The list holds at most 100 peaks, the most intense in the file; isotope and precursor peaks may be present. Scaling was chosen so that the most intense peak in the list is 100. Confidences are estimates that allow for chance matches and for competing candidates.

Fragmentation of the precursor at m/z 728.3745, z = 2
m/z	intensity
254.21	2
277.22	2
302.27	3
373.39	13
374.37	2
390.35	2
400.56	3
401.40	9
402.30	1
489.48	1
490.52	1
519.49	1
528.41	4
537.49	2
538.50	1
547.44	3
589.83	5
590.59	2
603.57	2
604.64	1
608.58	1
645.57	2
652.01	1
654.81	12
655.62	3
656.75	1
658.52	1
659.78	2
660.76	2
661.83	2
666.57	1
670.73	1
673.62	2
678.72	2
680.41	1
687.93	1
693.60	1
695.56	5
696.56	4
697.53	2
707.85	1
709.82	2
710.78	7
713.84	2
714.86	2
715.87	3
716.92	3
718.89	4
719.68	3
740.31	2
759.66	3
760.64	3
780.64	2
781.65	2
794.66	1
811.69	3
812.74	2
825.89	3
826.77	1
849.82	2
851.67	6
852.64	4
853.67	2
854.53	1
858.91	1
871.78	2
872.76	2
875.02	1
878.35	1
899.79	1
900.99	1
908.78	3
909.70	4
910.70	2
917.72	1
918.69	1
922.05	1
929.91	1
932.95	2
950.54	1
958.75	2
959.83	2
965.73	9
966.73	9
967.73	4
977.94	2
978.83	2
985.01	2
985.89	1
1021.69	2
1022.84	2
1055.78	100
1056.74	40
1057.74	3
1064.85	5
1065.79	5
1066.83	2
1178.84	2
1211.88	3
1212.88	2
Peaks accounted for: 400.56: y3, 547.44: y4, 811.69: y6, 958.75: y7, 1055.78: y8, 1211.88: y10, 654.81: y11^2+, 302.27: b3, 401.40: b4, 909.70: b8, 373.39: a4, 402.30: b4 iso1, 812.74: y6 iso1, 910.70: b8 iso1, 1212.88: y10 iso1
Best hit: FPGVPFTYFPQR - confident
Modifications: none
Elemental formula: C73H98N16O16
Calculated monoisotopic mass: 1454.7347 Da
Share of listed intensity explained: 41%
Precursor neutral mass: 1454.734 Da

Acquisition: Origin (species): Selaginella moellendorffii. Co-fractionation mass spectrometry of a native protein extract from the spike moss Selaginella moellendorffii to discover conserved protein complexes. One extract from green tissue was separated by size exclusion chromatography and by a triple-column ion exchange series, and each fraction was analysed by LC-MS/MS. The protease here was trypsin. The instrument in this experiment was Orbitrap Fusion Lumos. The fragment scans are low resolution (about ±0.5 m/z).